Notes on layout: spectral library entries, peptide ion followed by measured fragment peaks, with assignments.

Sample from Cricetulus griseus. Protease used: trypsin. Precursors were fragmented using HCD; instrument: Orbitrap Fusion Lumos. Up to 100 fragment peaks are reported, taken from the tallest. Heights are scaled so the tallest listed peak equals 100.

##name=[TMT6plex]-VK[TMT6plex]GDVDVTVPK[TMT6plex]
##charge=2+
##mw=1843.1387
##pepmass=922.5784
[158.136,2]
[173.150,4]
[176.160,3]
[178.261,8]
[186.153,2]
[188.160,2]
[230.170,50] <whole tag>
[248.181,4]
[301.244,6] <a1>
[313.244,2]
[316.200,2]
[318.213,2]
[329.239,7] <b1>
[376.276,11] <y1>
[429.776,5]
[473.328,100] <y2>
[530.315,2] <int K[TMT6plex]GD>
[536.824,13] <b6 2+>
[537.326,17] <b6 2+ iso1>
[572.397,7] <y3>
[586.358,4] <b7 2+>
[586.859,6]
[614.869,2]
[615.371,2]
[627.877,6] <b8-H2O 2+>
[628.378,15]
[636.882,4] <b8 2+>
[637.384,10]
[658.502,4] <a2>
[673.444,4] <y4>
[677.913,2]
[686.497,9] <b2>
[743.518,2] <b3>
[744.409,4]
[758.963,4]
[760.545,2]
[761.529,2]
[772.513,6] <y5>
[786.560,2]
[843.478,3]
[846.019,2]
[858.545,23] <b4>
[901.066,2]
[914.073,3]
[915.514,3]
[944.524,2]
[945.527,2]
[957.614,4] <b5>
[958.616,4] <b5 iso1>
[975.640,2]
[986.606,2] <y7>
[987.610,2] <y7 iso1>
[1001.660,2]
[1015.590,3]
[1016.597,3]
[1043.594,2]
[1044.597,3]
[1072.640,33] <b6>
[1073.643,37] <b6 iso1>
[1097.618,2]
[1100.629,2]
[1115.632,2]
[1144.717,2]
[1158.659,2] <y9>
[1159.661,2] <y9 iso1>
[1171.708,7] <b7>
[1172.711,14]
[1187.706,2]
[1189.716,2]
[1197.691,2]
[1199.698,2]
[1214.698,3]
[1215.700,5]
[1217.711,4]
[1228.737,5]
[1229.737,11]
[1244.762,3] <a8>
[1245.765,5]
[1254.747,7] <b8-H2O>
[1255.749,13]
[1272.758,13] <b8>
[1273.760,25]
[1300.805,2]
[1326.826,2]
[1327.802,2]
[1328.803,4]
[1343.827,4] <a9>
[1344.833,11]
[1353.814,4] <b9-H2O>
[1354.817,7] <b9-H2O iso1>
[1371.824,8] <b9>
[1372.828,21]
[1487.892,3]
[1516.915,2]
[1615.987,3]
[1670.007,2]
[1673.019,2]
[1687.020,4]
[1688.020,14]
[1690.032,12]
Confidence: confident

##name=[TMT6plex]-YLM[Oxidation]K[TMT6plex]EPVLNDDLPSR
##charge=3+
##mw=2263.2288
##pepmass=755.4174
[120.081,4]
[136.076,4] <imm. Y>
[156.123,3]
[158.092,4] <y1-NH3>
[158.136,4]
[169.134,4]
[173.150,6]
[175.119,20] <y1>
[176.160,6]
[178.260,22]
[185.092,4]
[186.153,4]
[188.160,7]
[197.128,4]
[229.167,3]
[230.170,93] <whole tag>
[245.125,5] <y2-NH3>
[248.181,29]
[273.212,7]
[299.171,4]
[301.244,7]
[313.244,4]
[329.239,3]
[342.178,24] <y3-NH3>
[359.204,15] <y3>
[365.239,36] <a1>
[376.276,17]
[393.234,27] <b1>
[430.220,5]
[430.765,6]
[444.265,6]
[446.805,6]
[454.277,5] <y4-H2O>
[455.261,6] <y4-NH3>
[458.188,4] <int LNDD>
[459.812,4]
[472.288,100] <y4>
[473.810,7]
[478.323,11] <a2>
[506.318,16] <b2>
[524.334,18]
[538.332,26]
[570.331,10] <b5 2+>
[572.397,3]
[586.858,9]
[587.315,34] <y5>
[589.355,6] <b3-CH4SO>
[602.372,5]
[606.382,3]
[622.395,19]
[636.392,22]
[654.308,4] <int PVLNDD>
[654.394,5]
[668.391,5] <b7 2+>
[683.429,4] <int K[TMT6plex]EPV>
[692.934,10]
[702.342,5] <y6>
[710.725,5]
[727.439,4]
[728.081,4]
[734.084,71] <parent-CH4SO 3+>
[749.956,5]
[750.407,5]
[789.483,8]
[791.497,6]
[805.440,3]
[806.451,6] <y12 2+>
[807.470,15]
[816.386,11] <y7>
[847.966,9]
[856.471,4]
[864.983,55]
[890.532,5]
[896.982,8] <b11 2+>
[904.510,10]
[918.526,12]
[920.540,9]
[921.526,5]
[929.469,16] <y8>
[943.496,6]
[986.041,6]
[1013.050,6]
[1022.059,37]
[1028.535,4] <y9>
[1075.656,3] <b5-CH4SO>
[1086.654,3]
[1123.574,6]
[1125.590,49] <y10>
[1179.602,6]
[1236.620,4] <y11-H2O>
[1254.634,11] <y11>
[1336.733,4]
[1456.795,6]
[1537.795,4]
[1539.814,4]
[1571.828,9]
[1573.841,9]
[1650.884,3]
[1885.978,10]
[1890.004,10]
Confidence: confident

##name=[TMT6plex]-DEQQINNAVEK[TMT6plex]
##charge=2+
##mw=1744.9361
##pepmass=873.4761
[173.150,7]
[175.156,3]
[176.160,5]
[178.258,19]
[178.265,15]
[186.153,6]
[188.160,6]
[229.093,6] <int NN>
[230.170,100] <whole tag>
[240.098,3]
[247.197,6]
[248.181,10]
[257.125,3] <int QQ>
[273.213,11]
[300.131,6] <int NNA>
[313.244,4]
[345.198,51] <b1>
[359.249,3] <y1-NH3>
[365.682,3]
[376.277,62] <y1>
[446.245,24] <a2>
[474.240,47] <b2>
[487.309,6] <y2-H2O>
[491.267,8]
[505.319,45] <y2>
[524.247,3]
[572.287,4]
[574.304,19] <a3>
[602.299,48] <b3>
[604.387,23] <y3>
[619.325,17]
[652.308,3]
[675.424,18] <y4>
[702.362,27] <a4>
[730.358,81] <b4>
[755.415,3]
[772.441,4] <y5-NH3>
[789.467,15] <y5>
[815.447,12] <a5>
[843.442,31] <b5>
[850.975,3]
[856.459,4]
[860.467,3]
[864.972,12]
[865.465,37]
[886.485,7] <y6-NH3>
[903.511,25] <y6>
[904.514,30]
[915.480,5]
[929.489,4] <a6>
[957.488,17] <b6>
[958.487,22]
[974.512,3]
[1016.595,13] <y7>
[1017.597,17]
[1027.509,4]
[1027.582,3]
[1028.561,3]
[1043.530,3] <a7>
[1044.536,6]
[1054.503,5] <b7-NH3>
[1055.502,6] <b7-NH3 iso1>
[1071.528,24] <b7>
[1072.529,25] <b7 iso1>
[1073.513,3]
[1098.546,3]
[1114.572,6] <a8>
[1125.547,6] <b8-NH3>
[1126.541,7] <b8-NH3 iso1>
[1127.631,4] <y8-NH3>
[1128.630,5] <y8-NH3 iso1>
[1142.565,14] <b8>
[1143.568,29]
[1144.655,6] <y8>
[1145.656,10]
[1197.616,3]
[1214.645,3]
[1224.610,3] <b9-NH3>
[1225.611,6]
[1241.635,6] <b9>
[1242.635,17]
[1256.686,4]
[1273.714,7]
[1353.654,3] <b10-NH3>
[1354.651,5]
[1370.684,3] <b10>
[1371.678,16]
[1372.664,4]
[1389.692,6]
[1402.759,9]
[1500.757,4]
[1517.786,6]
[1571.796,7]
[1572.798,11]
[1574.807,9]
[1575.803,10]
[1588.819,17]
[1589.822,19]
[1591.833,15]
[1592.827,22]
Confidence: confident

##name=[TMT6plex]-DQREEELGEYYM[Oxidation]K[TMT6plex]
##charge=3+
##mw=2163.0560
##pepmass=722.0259
[136.076,51] <imm. Y>
[173.150,5]
[175.119,10]
[178.259,47]
[178.266,11]
[200.141,5]
[202.148,18]
[212.103,9]
[222.157,5]
[230.170,61] <whole tag>
[248.181,35]
[260.205,7]
[273.212,23]
[273.221,6]
[282.181,7]
[288.236,9]
[299.139,10]
[301.217,5]
[301.244,10]
[305.195,5]
[315.182,8] <b3 2+>
[345.198,59] <b1>
[365.707,6]
[376.276,35] <y1>
[402.255,6]
[416.261,10]
[424.183,7]
[430.227,10]
[444.225,10] <b5 2+>
[459.313,67] <y2-CH4SO>
[473.256,8] <b2>
[494.749,28]
[508.747,33] <b6 2+>
[523.312,12] <y2>
[551.290,11]
[565.290,7] <b7 2+>
[593.799,17] <b8 2+>
[601.324,10]
[612.331,9] <b3-NH3>
[615.319,6]
[622.376,52] <y3-CH4SO>
[644.322,41]
[658.320,67] <b9 2+>
[672.361,5]
[673.365,7]
[686.375,7] <y3>
[695.024,10]
[700.694,100] <parent-CH4SO 3+>
[717.018,9]
[725.855,29]
[739.852,27] <b10 2+>
[740.354,29] <b10 2+ iso1>
[741.373,13] <b4-NH3>
[771.429,6]
[785.440,30] <y4-CH4SO>
[807.386,36]
[821.384,7] <b11 2+>
[843.468,33]
[849.441,5] <y4>
[869.436,7] <b5-H2O>
[869.937,11]
[870.423,12] <b5-NH3>
[871.907,9]
[878.442,37]
[914.482,8] <y5-CH4SO>
[935.956,6]
[958.496,6]
[964.464,7]
[971.503,19] <y6-CH4SO>
[971.974,19]
[972.476,25]
[973.477,35]
[999.458,22] <b6-NH3>
[1016.485,11] <b6>
[1029.531,8]
[1084.584,10] <y7-CH4SO>
[1126.553,5]
[1143.576,26]
[1145.583,6]
[1169.563,9] <b8-NH3>
[1186.589,6] <b8>
[1242.644,7]
[1269.571,5]
[1286.666,5]
[1287.641,13] <a9>
[1292.580,5]
[1296.663,5]
[1298.599,8] <b9-NH3>
[1314.677,61]
[1315.639,21] <b9>
[1316.673,14]
[1342.668,5] <y9-CH4SO>
[1450.705,7] <a10>
[1462.980,5]
[1478.694,7] <b10>
[1601.757,6]
[1613.758,7]
[1614.767,8]
[1791.830,5]
[1991.622,9]
Confidence: confident